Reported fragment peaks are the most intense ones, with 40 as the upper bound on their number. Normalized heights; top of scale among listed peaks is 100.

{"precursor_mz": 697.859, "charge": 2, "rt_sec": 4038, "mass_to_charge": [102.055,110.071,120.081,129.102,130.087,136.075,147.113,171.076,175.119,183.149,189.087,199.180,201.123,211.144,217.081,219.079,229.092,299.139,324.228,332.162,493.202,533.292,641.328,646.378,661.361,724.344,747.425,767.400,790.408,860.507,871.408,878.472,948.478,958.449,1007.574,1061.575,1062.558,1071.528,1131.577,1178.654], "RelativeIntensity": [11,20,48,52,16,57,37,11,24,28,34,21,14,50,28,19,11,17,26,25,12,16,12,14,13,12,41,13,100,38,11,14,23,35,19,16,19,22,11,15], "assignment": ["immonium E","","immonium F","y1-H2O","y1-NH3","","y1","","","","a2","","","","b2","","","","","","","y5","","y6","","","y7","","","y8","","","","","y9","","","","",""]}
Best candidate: SEGNFLTLSEAVK
Conf.: firm
Next best: none
Mods: none
Chemical formula: C61H99N15O22
Calculated mass: 1393.7089 Da
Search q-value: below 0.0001
Protein: leucine--tRNA ligase (A0A7M7Q8K4)
Neutral mass: 1393.703 Da
Residues the ladder does not order: S1-E2, G3-N4, S9-V12
Likely co-fragmented peptide: M[+15.9949]AIISAEPIEFR (2+), giving y1 175.119, b2 219.079, b3 332.162, y5 661.361, y6 790.408, y8 948.478

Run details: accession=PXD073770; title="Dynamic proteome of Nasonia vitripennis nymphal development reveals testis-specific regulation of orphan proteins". The origin of the sample is Nasonia vitripennis. For digestion, trypsin was used. Instrument of acquisition: Q Exactive HF.